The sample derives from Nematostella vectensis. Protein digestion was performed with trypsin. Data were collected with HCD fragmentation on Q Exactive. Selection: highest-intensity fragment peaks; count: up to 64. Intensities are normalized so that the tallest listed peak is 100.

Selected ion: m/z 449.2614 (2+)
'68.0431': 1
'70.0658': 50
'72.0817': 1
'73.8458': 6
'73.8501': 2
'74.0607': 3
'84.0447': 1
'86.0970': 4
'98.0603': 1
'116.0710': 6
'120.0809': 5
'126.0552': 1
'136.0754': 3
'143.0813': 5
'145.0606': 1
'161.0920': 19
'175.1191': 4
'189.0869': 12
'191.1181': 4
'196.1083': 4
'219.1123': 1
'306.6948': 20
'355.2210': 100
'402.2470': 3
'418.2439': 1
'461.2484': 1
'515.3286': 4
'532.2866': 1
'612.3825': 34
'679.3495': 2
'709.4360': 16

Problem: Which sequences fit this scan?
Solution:
* TSPPLNIR (high, 99%)

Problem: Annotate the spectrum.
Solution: 70.07 imm. P, 74.06 a1, 86.10 imm. L/I, 161.09 a2, 175.12 y1, 189.09 b2, 306.69 y5++, 355.22 y6++, 402.25 y3, 515.33 y4, 612.38 y5, 709.44 y6

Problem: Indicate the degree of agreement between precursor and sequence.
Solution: With a calculated m/z of 449.2613, the error comes to +0.3 ppm.

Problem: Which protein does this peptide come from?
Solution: FAS1 domain-containing protein (NEMVEDRAFT_v1g170371, A7SGF7), residues 64 to 71.